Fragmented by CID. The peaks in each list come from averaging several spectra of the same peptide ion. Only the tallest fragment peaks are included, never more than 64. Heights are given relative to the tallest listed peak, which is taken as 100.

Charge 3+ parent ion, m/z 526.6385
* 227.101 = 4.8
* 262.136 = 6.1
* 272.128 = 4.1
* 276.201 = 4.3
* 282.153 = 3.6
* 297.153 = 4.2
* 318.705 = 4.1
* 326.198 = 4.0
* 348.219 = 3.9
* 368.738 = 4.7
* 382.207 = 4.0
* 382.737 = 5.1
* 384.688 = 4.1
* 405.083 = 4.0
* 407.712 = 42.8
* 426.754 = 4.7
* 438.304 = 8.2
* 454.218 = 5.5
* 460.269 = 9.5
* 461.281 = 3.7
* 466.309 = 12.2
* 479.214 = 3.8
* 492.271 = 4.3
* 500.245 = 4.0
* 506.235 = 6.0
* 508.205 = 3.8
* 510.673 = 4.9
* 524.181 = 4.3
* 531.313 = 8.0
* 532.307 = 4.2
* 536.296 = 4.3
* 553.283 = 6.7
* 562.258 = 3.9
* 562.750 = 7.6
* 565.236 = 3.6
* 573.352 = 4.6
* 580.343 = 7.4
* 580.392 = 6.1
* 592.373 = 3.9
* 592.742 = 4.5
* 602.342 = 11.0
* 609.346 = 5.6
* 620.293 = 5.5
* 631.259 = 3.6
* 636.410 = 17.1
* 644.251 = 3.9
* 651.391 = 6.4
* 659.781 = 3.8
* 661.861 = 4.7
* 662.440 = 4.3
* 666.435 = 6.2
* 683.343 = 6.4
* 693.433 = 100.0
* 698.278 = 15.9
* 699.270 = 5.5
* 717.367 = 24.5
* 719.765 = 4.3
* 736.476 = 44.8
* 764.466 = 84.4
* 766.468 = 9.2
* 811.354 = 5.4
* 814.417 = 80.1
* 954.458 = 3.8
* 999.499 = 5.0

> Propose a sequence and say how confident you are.
* VRPLLGGAPDAAVVDK [99%]

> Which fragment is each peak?
262.136 y2 | 318.705 b6²⁺ | 382.737 b8²⁺ | 407.712 y8²⁺ | 454.218 internal PDAAV | 460.269 y4 | 466.309 b4 | 500.245 y11²⁺ | 553.283 internal PDAAVV | 602.342 y6 | 609.346 b13²⁺ | 636.410 b6 | 661.861 y14²⁺ | 693.433 b7 | 717.367 y7 | 736.476 a8 | 764.466 b8 | 814.417 y8 | 999.499 y11

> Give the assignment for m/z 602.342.
The ion at m/z 602.342 is y6, corresponding to the last 6 residues (AAVVDK), charge 1+.

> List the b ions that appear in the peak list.
b4, b6, b7, b8 and b13.

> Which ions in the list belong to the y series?
y2, y4, y6, y7, y8, y11 and y14.

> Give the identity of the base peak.
m/z 693.433 is labelled b7, which refers to the first 7 residues (VRPLLGG), charge 1+.